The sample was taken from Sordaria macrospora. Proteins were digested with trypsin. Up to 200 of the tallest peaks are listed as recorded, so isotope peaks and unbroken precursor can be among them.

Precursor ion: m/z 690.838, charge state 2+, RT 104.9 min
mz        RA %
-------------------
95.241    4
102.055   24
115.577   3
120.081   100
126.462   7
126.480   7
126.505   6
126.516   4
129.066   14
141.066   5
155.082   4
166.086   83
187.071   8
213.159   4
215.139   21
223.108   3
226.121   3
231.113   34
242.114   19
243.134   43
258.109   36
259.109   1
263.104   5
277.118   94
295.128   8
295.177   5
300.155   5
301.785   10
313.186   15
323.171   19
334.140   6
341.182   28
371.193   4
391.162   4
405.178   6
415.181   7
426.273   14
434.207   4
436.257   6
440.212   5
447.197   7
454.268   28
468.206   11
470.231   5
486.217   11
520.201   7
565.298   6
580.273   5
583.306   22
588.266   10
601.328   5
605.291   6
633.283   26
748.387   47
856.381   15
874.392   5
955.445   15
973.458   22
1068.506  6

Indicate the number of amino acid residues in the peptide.
The peptide is 13 residues long.

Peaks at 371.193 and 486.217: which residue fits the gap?
Gap 115.024: aspartate (D), residue mass 115.027.

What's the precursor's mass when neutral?
Using (m/z − 1.00728) × 2, the mass is 1379.661 Da.

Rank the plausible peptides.
AGELDFPGSVLEF
Posterior probability: 0.99
Runners-up: none close

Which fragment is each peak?
y1 +F 166.086 | y2 +E 295.128 | y7 748.387 | b2 +AG 129.066 | b3 +E 258.109 | b4 +L 371.193 | b5 +D 486.217 | b6 +F 633.283 | b9 +PGS 874.392 | b10 +V 973.458 | y2-H2O 277.118 | b5-H2O 468.206 | b9-H2O 856.381 | b10-H2O 955.445 | a6 605.291 | internal PG 155.082 | internal GE 187.071 | internal VL 213.159 | internal EL-CO 215.139 | internal PGS 242.114 | internal EL 243.134 | internal DF 263.104 | internal GEL 300.155 | internal PGSV 341.182 | internal GELD 415.181 | internal PGSVL 454.268 | internal PGSVLE 583.306 | imm E 102.055 | imm F 120.081

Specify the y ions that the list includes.
y1, y2 and y7.

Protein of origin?
Pyruvate carboxylase (SMACR_05967, A0A8S8ZUM7), residues 905 to 917.